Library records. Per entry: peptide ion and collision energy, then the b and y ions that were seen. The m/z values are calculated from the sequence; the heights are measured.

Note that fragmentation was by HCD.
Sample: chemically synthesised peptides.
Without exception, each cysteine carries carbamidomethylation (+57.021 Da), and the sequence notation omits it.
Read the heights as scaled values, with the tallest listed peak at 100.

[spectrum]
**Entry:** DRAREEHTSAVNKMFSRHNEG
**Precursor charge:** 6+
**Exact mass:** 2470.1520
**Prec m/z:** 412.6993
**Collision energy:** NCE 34
ProductMz, intensity, ion
250.1404, 8, b4^2
272.1353, 6, b2
298.8107, 32, b7^3
314.6617, 18, b5^2
332.4933, 16, b8^3
343.1725, 10, b3
350.1621, 10, y6^2
361.5040, 17, b9^3
379.1830, 100, b6^2
385.1830, 3, b10^3
423.6963, 28, y7^2
440.2155, 4, y11^3
447.7125, 78, b7^2
456.2201, 8, b12^3
489.2165, 25, y8^2
498.2363, 8, b8^2
499.2736, 5, b4
541.7523, 39, b9^2
553.2640, 8, y9^2
577.2709, 71, b10^2
626.8051, 18, b11^2
659.8197, 4, y11^2
683.8265, 10, b12^2
699.3169, 13, y6
757.3588, 4, b6
846.3853, 11, y7
977.4258, 7, y8

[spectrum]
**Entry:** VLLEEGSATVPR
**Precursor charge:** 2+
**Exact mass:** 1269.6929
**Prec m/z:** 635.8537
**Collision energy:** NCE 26
ProductMz, intensity, ion
175.1190, 2, y1
213.1598, 100, b2
272.1717, 49, y2
326.2438, 27, b3
344.1928, 1, y7^2
371.2401, 12, y3
408.7141, 2, y8^2
455.2864, 18, b4
472.2878, 20, y4
473.2354, 5, y9^2
529.7775, 43, y10^2
543.3250, 19, y5
584.3290, 10, b5
586.3195, 11, y11^2
630.3569, 20, y6
641.3505, 3, b6
687.3784, 86, y7
728.3825, 2, b7
799.4196, 3, b8
816.4210, 91, y8
900.4673, 2, b9
945.4636, 92, y9
999.5357, 2, b10
1058.5476, 83, y10
1171.6317, 4, y11

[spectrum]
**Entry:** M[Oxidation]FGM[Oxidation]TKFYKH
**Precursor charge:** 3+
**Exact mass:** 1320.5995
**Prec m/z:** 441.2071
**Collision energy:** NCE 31
ProductMz, intensity, ion
156.0768, 100, y1
224.1212, 1, y3^2
284.1717, 4, y2
295.1111, 2, b2
297.6554, 6, y4^2
352.1326, 2, b3
361.7029, 2, y5^2
412.2267, 3, y6^2
447.2350, 7, y3
485.7444, 2, y7^2
499.1680, 1, b4
514.2551, 14, y8^2
583.7723, 2, b9^2
587.7893, 6, y9^2
594.3035, 11, y4
722.3984, 2, y5
823.4461, 1, y6

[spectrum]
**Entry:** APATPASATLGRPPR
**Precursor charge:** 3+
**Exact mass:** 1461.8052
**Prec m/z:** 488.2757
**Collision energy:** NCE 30
ProductMz, intensity, ion
169.0972, 16, b2
175.1190, 1, y1
240.1343, 5, b3
341.1819, 5, b4
369.2245, 3, y3
434.2616, 1, y8^2
477.7776, 5, y9^2
513.2961, 7, y10^2
561.8226, 100, y11^2
612.3464, 26, y12^2
647.8649, 50, y13^2
696.3913, 6, y14^2
796.4788, 1, y7

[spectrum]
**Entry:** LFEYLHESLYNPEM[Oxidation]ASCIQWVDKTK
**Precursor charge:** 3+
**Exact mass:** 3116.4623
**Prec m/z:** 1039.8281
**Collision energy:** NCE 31
ProductMz, intensity, ion
147.1128, 29, y1
248.1605, 29, y2
261.1598, 42, b2
376.2554, 30, y3
390.2024, 30, b3
491.2824, 49, y4
553.2657, 29, b4
590.3508, 35, y5
632.8214, 18, y10^2
705.3405, 19, b11^2
741.8576, 17, y12^2
776.4301, 58, y6
803.4086, 42, b6
854.9053, 61, y14^2
904.4887, 46, y7
932.4512, 46, b7
1017.5728, 24, y8
1019.4833, 51, b8
1132.5674, 45, b9
1177.6034, 36, y9
1264.6354, 54, y10
1295.6306, 66, b10
1335.6726, 56, y11
1409.6736, 100, b11
1708.8033, 17, y14

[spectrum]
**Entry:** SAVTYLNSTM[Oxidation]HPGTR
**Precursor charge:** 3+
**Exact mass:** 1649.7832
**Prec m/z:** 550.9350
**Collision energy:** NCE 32
ProductMz, intensity, ion
159.0764, 81, b2
175.1190, 9, y1
215.6241, 2, y4^2
258.1448, 31, b3
276.1666, 3, y2
333.1881, 5, y3
359.1925, 15, b4
408.1951, 6, y7^2
430.2408, 100, y4
451.7111, 18, y8^2
508.7325, 64, y9^2
522.2559, 2, b5
565.2746, 81, y10^2
567.2997, 32, y5
646.8062, 81, y11^2
688.3192, 10, b13^2
697.3301, 100, y12^2
714.3351, 16, y6
738.8430, 6, b14^2
746.8643, 27, y13^2
782.3828, 2, y14^2
815.3829, 18, y7
902.4149, 26, y8
1016.4578, 38, y9
1129.5419, 15, y10

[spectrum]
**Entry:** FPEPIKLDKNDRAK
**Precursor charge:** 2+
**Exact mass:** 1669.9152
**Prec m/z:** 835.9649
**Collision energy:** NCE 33
ProductMz, intensity, ion
147.1128, 3, y1
245.1284, 33, b2
374.1711, 25, b3
374.2510, 26, y3
471.2238, 4, b4
480.2671, 5, y8^2
489.2780, 2, y4
544.3146, 15, y9^2
584.3079, 7, b5
600.8566, 4, y10^2
603.3209, 9, y5
649.3830, 100, y11^2
712.4028, 5, b6
713.9042, 12, y12^2
727.3936, 4, b12^2
731.4158, 38, y6
762.4307, 41, y13^2
825.4869, 3, b7
846.4428, 24, y7
940.5139, 8, b8
959.5269, 43, y8
1087.6218, 30, y9
1200.7059, 7, y10
1297.7587, 42, y11
1426.8013, 8, y12

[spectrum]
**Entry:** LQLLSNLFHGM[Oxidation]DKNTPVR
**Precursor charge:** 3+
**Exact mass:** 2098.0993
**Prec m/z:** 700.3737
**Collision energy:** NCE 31
ProductMz, intensity, ion
175.1190, 15, y1
186.1237, 2, y3^2
242.1499, 100, b2
355.2340, 35, b3
371.2401, 12, y3
472.2878, 2, y4
517.2584, 5, y9^2
585.7878, 11, y10^2
659.3221, 18, y11^2
714.4257, 19, y6
715.8641, 7, y12^2
772.8856, 16, y13^2
816.4016, 60, y14^2
864.9406, 3, b15^2
872.9436, 57, y15^2
929.4857, 86, y16^2
993.5149, 6, y17^2
1033.5095, 15, y9
1170.5684, 9, y10
1317.6368, 6, y11

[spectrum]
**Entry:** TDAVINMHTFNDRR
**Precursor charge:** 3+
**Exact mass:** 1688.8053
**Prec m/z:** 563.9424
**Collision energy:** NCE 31
ProductMz, intensity, ion
166.1137, 3, y2^2
175.1190, 10, y1
217.0819, 48, b2
288.1190, 34, b3
331.2201, 15, y2
387.1874, 7, b4
473.2361, 5, y7^2
500.2715, 1, b5
538.7563, 6, y8^2
595.7778, 38, y9^2
652.3198, 100, y10^2
701.8541, 46, y11^2
707.3583, 3, y5
737.3726, 94, y12^2
794.8861, 29, y13^2

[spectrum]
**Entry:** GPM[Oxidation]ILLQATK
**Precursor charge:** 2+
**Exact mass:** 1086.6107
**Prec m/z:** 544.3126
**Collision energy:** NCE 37
ProductMz, intensity, ion
147.1128, 43, y1
155.0815, 48, b2
248.1605, 57, y2
302.1169, 75, b3
319.1976, 75, y3
337.2158, 1, y6^2
415.2010, 28, b4
447.2562, 53, y4
515.8019, 17, y9^2
528.2850, 13, b5
560.3402, 93, y5
641.3691, 6, b6
673.4243, 100, y6
786.5084, 69, y7
933.5438, 17, y8

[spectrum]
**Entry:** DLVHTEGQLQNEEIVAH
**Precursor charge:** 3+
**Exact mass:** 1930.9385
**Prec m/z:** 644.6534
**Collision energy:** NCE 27
ProductMz, intensity, ion
156.0768, 44, y1
227.1139, 27, y2
229.1183, 12, b2
326.1823, 26, y3
328.1867, 3, b3
376.6823, 2, b7^2
406.2009, 6, y7^2
439.2664, 20, y4
440.7116, 24, b8^2
465.2456, 6, b4
470.2302, 9, y8^2
497.2536, 18, b9^2
526.7722, 6, y9^2
561.2829, 6, b10^2
566.2933, 6, b5
568.3090, 30, y5
618.3044, 9, b11^2
682.8257, 9, b12^2
695.3359, 15, b6
697.3515, 24, y6
734.3574, 2, y13^2
747.3470, 2, b13^2
752.3574, 11, b7
811.3945, 63, y7
852.4210, 8, y15^2
853.4232, 4, b15^2
880.4159, 100, b8
939.4531, 15, y8
993.5000, 35, b9
1052.5371, 4, y9
1121.5586, 7, b10

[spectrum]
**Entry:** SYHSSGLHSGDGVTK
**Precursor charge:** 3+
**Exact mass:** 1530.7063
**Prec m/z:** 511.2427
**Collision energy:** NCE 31
ProductMz, intensity, ion
147.1128, 57, y1
248.1605, 39, y2
251.1026, 13, b2
388.1616, 34, b3
400.6985, 31, y8^2
404.2504, 15, y4
435.1987, 26, b8^2
478.7147, 11, b9^2
507.2254, 16, b10^2
529.2673, 17, y11^2
564.7389, 7, b11^2
572.7833, 97, y12^2
576.2988, 17, y6
593.2496, 34, b12^2
619.2471, 14, b6
641.3127, 100, y13^2
642.7838, 24, b13^2
663.3308, 74, y7
732.3311, 27, b7
800.3897, 9, y8

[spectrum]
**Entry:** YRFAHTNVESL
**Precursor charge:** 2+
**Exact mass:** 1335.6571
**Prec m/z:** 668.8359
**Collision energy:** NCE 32
ProductMz, intensity, ion
110.0706, 2, immonium H
132.1019, 8, y1
219.1339, 14, y2
320.1717, 4, b2
338.1717, 8, b5^2
348.1765, 2, y3
388.6956, 14, b6^2
445.7170, 100, b7^2
467.2401, 2, b3
495.2512, 45, b8^2
538.2772, 9, b4
559.7725, 47, b9^2
561.2878, 1, y5
603.2885, 18, b10^2
675.3362, 26, b5
776.3839, 8, b6
799.3945, 3, y7
890.4268, 14, b7
989.4952, 9, b8
1118.5377, 10, b9